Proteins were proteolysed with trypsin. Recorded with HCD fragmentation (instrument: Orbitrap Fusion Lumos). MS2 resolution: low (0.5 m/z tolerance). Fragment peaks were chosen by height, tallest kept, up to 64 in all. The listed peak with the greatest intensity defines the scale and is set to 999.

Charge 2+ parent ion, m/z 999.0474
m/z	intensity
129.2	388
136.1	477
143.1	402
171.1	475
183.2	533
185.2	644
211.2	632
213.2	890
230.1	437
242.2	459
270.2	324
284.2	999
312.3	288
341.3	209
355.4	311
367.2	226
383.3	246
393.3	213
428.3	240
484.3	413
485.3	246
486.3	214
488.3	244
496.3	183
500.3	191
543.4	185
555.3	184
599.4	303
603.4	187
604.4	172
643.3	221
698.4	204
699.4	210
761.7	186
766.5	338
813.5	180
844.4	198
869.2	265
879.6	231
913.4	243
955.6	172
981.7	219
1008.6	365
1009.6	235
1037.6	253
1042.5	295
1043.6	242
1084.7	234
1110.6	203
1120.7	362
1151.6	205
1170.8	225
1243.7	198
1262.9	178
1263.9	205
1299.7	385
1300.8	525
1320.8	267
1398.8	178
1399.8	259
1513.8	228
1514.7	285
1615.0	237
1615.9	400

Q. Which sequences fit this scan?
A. VLAVTDVGSLYLYDLEVK, very strong

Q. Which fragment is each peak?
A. 129.2 (y1-H2O) | 136.1 (immonium Y) | 185.2 (a2) | 213.2 (b2) | 284.2 (b3) | 383.3 (b4) | 484.3 (b5) | 488.3 (y4) | 599.4 (b6) | 603.4 (y5) | 698.4 (b7) | 766.5 (y6) | 879.6 (y7) | 955.6 (b10) | 1042.5 (y8) | 1043.6 (y8 M+1) | 1299.7 (y11) | 1398.8 (y12) | 1513.8 (y13) | 1615.0 (y14)

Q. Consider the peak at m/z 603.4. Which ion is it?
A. The signal at m/z 603.4 corresponds to y5, namely the last 5 residues (DLEVK), charge 1+.

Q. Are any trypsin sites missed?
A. Missed cleavages: none.

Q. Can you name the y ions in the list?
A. y4, y5, y6, y7, y8, y11, y12, y13 and y14.

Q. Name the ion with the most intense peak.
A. You are looking at b3 at m/z 284.2, which corresponds to the first 3 residues (VLA), charge 1+.